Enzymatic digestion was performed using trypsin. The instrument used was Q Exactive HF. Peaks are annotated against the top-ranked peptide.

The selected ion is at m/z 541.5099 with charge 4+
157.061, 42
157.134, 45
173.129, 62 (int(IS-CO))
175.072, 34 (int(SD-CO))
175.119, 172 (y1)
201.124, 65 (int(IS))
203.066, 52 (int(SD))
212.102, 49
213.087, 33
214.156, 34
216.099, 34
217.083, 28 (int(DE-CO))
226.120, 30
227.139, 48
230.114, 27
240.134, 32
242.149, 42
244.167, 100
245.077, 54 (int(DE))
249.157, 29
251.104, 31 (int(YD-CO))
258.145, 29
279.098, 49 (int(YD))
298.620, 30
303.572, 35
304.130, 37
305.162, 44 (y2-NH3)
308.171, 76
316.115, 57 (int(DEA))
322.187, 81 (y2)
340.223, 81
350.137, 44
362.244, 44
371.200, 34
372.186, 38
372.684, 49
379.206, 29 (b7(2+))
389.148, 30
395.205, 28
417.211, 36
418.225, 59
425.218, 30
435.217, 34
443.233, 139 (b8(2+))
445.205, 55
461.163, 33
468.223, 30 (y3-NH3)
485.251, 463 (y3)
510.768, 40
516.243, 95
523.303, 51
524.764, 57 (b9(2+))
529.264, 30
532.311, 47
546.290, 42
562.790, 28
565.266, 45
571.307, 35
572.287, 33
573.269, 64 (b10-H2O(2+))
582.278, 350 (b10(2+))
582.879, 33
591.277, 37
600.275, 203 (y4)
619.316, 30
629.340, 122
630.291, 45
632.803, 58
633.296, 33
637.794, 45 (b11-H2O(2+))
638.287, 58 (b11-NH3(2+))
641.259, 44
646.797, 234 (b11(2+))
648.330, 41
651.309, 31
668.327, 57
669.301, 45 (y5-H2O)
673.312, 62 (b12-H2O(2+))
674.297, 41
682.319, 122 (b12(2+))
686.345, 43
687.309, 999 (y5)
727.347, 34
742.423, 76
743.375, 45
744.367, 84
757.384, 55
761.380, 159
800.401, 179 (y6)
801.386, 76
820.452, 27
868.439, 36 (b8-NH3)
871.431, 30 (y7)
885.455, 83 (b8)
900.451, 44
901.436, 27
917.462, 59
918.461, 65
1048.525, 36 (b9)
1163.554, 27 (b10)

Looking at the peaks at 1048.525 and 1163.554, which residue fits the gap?
Here the gap is 115.029, a match for aspartate (D) with its residue mass of 115.027.

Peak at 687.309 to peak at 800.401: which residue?
Taking the difference yields 113.092, in agreement with leucine or isoleucine (L/I), residue mass 113.084.

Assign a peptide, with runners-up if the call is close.
KAFTHTAQYDEAISDYFR
ID confidence: near certain, 99%